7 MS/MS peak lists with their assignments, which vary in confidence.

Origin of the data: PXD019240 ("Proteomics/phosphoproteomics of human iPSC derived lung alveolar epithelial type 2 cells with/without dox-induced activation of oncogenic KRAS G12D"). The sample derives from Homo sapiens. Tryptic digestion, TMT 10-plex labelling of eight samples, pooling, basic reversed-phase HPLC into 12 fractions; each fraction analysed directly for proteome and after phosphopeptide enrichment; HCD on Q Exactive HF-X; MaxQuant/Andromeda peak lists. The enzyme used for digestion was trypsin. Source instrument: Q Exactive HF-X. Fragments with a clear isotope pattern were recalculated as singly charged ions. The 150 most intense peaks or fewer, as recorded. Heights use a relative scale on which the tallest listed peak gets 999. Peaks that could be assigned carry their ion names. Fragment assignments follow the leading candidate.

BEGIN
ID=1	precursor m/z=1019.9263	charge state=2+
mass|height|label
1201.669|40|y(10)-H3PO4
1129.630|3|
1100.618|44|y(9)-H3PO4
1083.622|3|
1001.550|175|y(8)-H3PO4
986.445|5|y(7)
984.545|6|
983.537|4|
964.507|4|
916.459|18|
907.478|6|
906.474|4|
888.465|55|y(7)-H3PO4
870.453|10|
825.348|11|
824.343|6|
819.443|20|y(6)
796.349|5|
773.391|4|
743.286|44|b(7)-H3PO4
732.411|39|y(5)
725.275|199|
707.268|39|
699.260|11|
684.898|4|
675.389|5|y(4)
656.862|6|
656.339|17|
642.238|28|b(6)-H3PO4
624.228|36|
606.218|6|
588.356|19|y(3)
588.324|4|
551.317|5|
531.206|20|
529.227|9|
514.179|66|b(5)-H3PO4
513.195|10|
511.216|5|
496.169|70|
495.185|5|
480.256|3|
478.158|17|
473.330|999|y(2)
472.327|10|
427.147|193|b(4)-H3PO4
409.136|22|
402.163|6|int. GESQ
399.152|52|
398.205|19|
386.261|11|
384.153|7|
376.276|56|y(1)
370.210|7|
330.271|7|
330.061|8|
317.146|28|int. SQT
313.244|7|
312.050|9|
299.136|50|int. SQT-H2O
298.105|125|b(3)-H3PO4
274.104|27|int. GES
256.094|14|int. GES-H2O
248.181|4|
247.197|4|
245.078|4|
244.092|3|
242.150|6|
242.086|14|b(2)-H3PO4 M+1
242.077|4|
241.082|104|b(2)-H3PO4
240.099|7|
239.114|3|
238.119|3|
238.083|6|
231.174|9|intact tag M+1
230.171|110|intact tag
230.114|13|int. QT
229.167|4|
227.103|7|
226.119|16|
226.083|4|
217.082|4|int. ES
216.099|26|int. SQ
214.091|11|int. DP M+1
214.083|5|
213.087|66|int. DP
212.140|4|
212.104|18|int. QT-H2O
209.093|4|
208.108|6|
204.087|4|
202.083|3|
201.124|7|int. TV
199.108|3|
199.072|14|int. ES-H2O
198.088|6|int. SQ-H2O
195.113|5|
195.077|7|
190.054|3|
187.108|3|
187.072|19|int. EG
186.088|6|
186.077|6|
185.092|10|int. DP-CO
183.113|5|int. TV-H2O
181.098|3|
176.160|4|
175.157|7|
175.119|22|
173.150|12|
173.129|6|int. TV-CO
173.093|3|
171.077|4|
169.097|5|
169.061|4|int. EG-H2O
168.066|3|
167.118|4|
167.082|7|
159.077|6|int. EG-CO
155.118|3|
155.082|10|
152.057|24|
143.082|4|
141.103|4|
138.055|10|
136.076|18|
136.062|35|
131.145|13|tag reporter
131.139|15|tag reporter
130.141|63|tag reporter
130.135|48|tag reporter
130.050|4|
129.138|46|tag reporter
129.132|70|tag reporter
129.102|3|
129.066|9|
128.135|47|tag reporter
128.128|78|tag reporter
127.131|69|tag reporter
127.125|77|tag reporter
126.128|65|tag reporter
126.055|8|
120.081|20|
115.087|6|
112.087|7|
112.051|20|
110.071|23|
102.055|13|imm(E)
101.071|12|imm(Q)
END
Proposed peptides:
* [Acetyl]-S[Phospho]EGESQTVLS[Phospho]SGSDPK[TMT6plex] (confidence 95%)
Modified residues: acetylation on the N-terminus, phosphorylation on S1, phosphorylation on S10 and a TMT 6/10/11-plex tag on K16; Bond coverage: 7 of 15

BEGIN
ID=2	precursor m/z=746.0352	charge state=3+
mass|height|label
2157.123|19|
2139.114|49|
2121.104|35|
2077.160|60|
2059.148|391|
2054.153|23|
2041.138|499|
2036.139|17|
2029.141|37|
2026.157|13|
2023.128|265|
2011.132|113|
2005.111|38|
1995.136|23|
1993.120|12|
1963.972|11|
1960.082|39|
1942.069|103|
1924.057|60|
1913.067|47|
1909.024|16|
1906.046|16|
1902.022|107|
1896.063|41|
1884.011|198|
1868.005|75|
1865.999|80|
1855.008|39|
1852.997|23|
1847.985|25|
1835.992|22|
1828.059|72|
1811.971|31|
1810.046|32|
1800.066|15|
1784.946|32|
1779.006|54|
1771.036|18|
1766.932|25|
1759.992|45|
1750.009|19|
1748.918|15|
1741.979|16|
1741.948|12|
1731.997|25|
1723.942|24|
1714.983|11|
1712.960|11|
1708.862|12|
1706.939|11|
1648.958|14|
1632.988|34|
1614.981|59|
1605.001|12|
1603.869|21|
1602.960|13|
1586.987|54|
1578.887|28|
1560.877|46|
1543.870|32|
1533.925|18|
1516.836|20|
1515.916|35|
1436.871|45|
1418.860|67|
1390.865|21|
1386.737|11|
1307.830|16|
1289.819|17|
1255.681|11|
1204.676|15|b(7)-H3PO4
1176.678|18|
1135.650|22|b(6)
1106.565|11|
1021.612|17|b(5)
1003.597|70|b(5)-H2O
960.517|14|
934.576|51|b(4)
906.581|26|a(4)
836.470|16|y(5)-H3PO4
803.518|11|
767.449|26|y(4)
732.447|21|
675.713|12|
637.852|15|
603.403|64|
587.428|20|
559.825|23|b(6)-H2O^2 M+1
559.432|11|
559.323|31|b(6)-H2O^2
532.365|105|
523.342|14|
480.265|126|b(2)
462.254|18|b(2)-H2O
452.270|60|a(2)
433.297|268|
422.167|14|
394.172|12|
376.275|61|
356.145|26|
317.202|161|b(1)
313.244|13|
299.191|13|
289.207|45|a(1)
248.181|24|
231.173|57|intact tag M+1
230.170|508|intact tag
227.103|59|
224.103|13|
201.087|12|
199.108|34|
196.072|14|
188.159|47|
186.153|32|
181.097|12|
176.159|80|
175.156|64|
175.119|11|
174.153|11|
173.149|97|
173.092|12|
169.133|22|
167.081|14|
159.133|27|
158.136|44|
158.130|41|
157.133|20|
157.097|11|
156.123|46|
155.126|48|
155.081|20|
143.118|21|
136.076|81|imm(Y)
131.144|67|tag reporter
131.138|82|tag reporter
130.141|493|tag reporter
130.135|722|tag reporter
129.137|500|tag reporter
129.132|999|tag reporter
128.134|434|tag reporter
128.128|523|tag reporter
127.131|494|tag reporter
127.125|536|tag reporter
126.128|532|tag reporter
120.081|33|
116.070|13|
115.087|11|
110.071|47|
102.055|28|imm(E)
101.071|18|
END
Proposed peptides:
* [TMT6plex]-SYPK[TMT6plex]SNS[Phospho]S[Phospho]K[TMT6plex]EYV (confidence 85%)
Modified residues: a TMT 6/10/11-plex tag on the N-terminus, a TMT 6/10/11-plex tag on K4, phosphorylation on S7, phosphorylation on S8 and a TMT 6/10/11-plex tag on K9; Bond coverage: 6 of 11; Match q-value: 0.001

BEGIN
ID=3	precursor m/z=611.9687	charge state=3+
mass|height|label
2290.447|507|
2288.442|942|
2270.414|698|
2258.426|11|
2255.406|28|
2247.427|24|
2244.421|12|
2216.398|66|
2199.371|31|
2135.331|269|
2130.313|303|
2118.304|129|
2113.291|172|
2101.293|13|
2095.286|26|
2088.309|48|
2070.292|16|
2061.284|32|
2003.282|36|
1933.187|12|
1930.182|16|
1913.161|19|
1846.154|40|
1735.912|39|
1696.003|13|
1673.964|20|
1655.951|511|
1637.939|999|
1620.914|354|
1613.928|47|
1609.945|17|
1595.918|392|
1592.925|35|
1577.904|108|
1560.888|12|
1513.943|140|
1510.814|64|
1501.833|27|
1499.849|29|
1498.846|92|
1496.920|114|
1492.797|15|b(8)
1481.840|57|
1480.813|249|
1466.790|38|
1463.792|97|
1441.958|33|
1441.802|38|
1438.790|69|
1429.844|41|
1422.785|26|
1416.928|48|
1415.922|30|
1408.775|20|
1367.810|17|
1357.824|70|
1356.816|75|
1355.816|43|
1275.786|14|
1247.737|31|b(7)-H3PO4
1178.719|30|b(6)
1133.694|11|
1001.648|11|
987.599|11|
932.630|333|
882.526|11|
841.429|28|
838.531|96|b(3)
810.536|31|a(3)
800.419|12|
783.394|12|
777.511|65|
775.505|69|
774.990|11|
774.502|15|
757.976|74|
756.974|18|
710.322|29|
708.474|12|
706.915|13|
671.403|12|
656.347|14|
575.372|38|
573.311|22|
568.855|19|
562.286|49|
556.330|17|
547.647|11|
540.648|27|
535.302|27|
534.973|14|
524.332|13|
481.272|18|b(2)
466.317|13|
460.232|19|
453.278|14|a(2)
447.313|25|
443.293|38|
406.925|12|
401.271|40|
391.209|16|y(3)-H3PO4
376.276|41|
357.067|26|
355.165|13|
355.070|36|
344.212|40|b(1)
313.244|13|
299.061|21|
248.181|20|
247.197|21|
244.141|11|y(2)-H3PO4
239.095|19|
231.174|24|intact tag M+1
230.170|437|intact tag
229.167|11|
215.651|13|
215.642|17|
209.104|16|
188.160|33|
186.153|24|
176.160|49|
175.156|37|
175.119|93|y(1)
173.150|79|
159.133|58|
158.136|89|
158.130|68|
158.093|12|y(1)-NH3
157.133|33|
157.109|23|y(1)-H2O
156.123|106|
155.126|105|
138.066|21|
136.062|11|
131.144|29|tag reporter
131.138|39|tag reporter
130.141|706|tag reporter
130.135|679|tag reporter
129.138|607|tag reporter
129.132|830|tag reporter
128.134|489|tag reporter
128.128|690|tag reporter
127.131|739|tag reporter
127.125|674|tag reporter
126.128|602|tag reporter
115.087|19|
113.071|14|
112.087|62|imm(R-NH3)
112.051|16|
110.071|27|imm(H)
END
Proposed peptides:
* [TMT6plex]-NHK[TMT6plex]PSRS[Phospho]FS[Phospho]R (confidence 70%)
* [TMT6plex]-NHK[TMT6plex]PS[Phospho]RSFS[Phospho]R (confidence 15%)

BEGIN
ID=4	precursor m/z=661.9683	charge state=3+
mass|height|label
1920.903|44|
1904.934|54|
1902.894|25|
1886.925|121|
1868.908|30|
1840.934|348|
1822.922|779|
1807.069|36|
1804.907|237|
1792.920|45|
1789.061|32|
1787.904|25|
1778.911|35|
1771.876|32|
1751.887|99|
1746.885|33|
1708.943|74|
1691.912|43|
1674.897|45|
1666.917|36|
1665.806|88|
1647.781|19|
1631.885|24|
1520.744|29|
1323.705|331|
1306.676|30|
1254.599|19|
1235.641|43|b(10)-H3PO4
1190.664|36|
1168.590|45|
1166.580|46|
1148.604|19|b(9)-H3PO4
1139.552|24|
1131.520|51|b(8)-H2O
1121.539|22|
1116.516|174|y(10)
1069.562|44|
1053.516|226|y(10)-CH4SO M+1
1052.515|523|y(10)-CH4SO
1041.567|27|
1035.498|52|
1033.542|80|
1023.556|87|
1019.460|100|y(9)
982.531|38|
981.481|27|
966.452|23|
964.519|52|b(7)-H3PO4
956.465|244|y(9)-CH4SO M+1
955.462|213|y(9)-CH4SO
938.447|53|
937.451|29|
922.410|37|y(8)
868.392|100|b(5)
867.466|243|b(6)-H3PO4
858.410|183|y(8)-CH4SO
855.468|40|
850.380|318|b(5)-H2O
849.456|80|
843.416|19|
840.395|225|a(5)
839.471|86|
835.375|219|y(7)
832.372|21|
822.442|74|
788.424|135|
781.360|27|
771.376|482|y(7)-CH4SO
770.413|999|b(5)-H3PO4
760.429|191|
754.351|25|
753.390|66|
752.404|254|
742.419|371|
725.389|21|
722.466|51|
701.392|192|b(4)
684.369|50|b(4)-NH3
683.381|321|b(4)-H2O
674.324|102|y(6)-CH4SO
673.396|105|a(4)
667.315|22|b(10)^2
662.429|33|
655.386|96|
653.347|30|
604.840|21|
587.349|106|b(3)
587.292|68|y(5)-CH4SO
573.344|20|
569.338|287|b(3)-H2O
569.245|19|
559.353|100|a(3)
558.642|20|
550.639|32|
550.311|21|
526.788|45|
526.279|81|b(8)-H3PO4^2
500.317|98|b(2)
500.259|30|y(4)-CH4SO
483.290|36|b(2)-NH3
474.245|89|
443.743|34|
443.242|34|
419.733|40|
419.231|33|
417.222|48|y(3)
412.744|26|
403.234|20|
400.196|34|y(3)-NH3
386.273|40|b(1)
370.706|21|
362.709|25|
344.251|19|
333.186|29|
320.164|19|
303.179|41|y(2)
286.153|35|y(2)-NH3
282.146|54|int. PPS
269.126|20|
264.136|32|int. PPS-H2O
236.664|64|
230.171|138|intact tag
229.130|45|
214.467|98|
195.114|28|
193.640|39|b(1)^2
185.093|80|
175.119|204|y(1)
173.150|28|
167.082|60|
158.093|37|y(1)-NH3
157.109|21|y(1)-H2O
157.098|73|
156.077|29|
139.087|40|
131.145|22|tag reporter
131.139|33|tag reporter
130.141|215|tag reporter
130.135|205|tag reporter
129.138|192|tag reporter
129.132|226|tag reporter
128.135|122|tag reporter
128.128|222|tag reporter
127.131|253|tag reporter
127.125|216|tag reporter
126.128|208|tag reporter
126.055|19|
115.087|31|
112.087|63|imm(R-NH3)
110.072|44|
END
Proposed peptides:
* [TMT6plex]-RNSNS[Phospho]PPSPSSM[Oxidation]NQR (confidence 99%)
Modified residues: a TMT 6/10/11-plex tag on the N-terminus, phosphorylation on S5 and oxidation on M12; Bond coverage: 12 of 14; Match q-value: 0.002

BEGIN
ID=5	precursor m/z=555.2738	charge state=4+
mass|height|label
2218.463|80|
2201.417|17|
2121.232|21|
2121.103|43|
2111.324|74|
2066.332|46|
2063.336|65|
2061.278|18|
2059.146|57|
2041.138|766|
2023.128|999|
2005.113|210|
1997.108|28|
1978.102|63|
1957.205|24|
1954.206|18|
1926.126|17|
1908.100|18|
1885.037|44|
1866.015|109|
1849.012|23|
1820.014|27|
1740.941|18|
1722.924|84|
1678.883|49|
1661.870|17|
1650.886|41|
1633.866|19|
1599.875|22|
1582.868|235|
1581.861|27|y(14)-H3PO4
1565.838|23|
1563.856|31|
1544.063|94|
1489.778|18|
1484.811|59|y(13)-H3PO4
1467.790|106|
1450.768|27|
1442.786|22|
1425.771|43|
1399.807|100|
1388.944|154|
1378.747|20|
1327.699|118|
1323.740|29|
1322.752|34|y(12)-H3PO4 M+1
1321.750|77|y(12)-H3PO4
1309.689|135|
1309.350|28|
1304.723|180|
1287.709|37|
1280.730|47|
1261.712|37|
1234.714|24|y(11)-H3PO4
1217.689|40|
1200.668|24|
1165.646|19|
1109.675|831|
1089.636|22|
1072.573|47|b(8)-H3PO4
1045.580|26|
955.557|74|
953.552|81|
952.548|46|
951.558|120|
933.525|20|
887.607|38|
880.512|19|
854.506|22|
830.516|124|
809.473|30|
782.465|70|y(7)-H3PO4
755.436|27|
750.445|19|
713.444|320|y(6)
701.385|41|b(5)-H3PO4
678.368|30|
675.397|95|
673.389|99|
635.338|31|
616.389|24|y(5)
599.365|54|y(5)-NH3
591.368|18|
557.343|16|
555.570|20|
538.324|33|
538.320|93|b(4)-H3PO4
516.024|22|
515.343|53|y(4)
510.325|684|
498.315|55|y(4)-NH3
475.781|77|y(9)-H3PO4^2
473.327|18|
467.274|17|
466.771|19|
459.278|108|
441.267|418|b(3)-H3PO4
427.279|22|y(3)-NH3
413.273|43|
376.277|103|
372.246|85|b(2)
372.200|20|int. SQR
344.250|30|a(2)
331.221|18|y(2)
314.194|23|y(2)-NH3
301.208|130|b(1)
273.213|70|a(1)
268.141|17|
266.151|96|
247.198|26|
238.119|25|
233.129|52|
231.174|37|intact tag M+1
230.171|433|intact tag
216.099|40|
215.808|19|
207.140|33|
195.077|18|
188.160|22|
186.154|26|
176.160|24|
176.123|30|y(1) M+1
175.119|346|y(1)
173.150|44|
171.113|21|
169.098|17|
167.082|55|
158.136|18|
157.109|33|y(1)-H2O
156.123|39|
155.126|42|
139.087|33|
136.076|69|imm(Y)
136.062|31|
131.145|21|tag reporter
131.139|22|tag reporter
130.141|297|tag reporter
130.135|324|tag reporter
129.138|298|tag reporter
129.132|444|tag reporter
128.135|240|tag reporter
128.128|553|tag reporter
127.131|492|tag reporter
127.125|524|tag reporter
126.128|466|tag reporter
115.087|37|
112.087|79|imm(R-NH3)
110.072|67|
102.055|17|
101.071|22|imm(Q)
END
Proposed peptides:
* [TMT6plex]-AAS[Phospho]PYSQRPAS[Phospho]PTAIRR (confidence 99%)
Modified residues: a TMT 6/10/11-plex tag on the N-terminus, phosphorylation on S3 and phosphorylation on S11; Bond coverage: 7 of 16

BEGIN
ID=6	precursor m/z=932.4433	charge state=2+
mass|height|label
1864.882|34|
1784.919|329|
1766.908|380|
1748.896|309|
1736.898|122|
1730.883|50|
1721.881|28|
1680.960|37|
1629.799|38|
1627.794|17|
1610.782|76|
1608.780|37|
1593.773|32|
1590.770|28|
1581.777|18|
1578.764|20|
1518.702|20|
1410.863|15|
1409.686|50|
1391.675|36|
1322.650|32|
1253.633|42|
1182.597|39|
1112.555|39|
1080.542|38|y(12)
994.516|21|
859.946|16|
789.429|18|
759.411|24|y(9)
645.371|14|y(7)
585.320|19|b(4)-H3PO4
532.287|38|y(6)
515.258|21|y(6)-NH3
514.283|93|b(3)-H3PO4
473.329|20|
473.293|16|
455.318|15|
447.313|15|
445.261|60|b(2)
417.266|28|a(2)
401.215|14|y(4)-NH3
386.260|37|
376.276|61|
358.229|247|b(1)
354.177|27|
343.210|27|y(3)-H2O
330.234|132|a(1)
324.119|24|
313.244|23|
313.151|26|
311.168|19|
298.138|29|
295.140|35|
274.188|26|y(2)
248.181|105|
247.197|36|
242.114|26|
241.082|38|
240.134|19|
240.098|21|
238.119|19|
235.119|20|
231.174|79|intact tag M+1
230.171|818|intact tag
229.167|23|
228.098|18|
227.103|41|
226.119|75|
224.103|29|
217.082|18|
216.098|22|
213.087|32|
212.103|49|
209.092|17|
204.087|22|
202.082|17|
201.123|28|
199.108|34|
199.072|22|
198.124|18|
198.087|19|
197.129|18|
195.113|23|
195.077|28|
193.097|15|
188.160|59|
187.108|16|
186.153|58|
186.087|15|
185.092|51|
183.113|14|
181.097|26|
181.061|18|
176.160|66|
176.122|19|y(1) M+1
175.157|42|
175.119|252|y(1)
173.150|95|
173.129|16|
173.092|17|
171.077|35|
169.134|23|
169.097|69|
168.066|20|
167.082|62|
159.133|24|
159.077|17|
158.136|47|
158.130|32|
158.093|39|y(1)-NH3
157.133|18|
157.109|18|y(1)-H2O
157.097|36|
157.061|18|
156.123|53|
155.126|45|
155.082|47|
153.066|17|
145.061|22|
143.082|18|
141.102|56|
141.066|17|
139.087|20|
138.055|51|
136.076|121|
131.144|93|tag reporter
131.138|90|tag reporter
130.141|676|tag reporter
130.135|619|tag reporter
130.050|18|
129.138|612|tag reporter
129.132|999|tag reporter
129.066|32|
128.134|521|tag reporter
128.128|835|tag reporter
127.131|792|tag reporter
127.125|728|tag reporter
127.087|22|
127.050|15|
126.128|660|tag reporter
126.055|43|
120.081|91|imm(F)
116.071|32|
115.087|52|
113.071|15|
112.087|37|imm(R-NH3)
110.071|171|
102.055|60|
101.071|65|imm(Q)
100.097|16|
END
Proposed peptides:
* [TMT6plex]-QSS[Phospho]ATSSFGGLGGGSVR (confidence 95%)
Modified residues: a TMT 6/10/11-plex tag on the N-terminus and phosphorylation on S3; Bond coverage: 8 of 16

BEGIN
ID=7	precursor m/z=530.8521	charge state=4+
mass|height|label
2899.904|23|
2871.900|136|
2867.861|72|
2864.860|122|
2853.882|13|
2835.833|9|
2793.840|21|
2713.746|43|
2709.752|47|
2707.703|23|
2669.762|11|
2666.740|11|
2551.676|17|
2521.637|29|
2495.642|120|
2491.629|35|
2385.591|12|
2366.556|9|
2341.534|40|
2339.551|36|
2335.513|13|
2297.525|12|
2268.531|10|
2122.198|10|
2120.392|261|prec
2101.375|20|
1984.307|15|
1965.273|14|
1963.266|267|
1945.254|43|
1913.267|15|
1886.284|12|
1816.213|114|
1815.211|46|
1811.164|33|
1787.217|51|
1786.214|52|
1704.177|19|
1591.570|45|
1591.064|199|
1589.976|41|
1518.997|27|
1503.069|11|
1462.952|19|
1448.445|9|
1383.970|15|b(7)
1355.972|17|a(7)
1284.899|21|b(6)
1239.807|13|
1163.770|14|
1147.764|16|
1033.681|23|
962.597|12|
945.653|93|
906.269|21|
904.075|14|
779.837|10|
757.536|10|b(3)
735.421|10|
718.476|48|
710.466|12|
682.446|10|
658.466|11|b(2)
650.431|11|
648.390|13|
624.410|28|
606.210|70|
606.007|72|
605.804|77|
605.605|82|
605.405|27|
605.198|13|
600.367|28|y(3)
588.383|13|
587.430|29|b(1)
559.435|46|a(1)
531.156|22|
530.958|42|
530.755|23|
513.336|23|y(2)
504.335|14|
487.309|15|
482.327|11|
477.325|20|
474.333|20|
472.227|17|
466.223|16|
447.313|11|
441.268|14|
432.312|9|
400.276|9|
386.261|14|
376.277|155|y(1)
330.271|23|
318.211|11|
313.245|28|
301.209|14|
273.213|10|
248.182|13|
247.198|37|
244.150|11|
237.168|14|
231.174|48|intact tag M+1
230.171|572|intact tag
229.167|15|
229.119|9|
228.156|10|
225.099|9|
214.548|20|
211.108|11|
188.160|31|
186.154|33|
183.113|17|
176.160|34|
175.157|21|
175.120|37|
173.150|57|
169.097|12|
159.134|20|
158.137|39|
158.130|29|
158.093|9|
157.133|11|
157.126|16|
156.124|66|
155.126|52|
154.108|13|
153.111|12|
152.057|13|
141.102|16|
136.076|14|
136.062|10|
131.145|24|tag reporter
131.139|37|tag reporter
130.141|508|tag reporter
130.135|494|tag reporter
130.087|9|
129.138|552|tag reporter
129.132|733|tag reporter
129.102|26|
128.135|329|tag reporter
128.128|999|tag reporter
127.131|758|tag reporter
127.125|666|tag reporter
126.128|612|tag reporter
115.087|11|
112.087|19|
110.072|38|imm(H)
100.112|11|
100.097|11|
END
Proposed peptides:
* [TMT6plex]-K[TMT6plex]AVLK[TMT6plex]GVHSHK[TMT6plex] (confidence 90%)
Modified residues: a TMT 6/10/11-plex tag on the N-terminus, a TMT 6/10/11-plex tag on K1, a TMT 6/10/11-plex tag on K5 and a TMT 6/10/11-plex tag on K11; Bond coverage: 8 of 10; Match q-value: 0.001